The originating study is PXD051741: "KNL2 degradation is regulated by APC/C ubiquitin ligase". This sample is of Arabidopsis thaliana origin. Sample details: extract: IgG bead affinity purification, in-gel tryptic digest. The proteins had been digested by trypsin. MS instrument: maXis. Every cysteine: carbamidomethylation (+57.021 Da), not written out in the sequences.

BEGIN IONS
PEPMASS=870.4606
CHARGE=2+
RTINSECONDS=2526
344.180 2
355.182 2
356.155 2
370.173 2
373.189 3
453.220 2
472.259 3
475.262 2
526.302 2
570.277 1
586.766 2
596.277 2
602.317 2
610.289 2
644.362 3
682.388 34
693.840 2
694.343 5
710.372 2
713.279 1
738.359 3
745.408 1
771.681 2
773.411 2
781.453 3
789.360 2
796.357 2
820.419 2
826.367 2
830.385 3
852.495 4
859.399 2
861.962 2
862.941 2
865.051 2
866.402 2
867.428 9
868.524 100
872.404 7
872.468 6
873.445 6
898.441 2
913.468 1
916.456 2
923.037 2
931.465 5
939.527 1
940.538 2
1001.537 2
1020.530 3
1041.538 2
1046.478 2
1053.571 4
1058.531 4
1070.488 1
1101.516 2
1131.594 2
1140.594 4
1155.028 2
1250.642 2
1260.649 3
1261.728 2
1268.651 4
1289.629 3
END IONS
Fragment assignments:
ion	m/z
b3-H2O	355.182
b3	373.189
b4	472.259
y6	682.388
y7	781.453
y8	852.495
y9	939.527
y10	1053.571
b10	1058.531
y11	1140.594
y12-H2O	1250.642
y12	1268.651
Peptide candidates:
  QMLVQSNSAVPPELAR (confidence 99%)
PTMs: none; Theoretical neutral mass: 1738.9036 Da; Neutral mass: 1738.907 Da; Order taken from the database: Q1-L3, P11-R16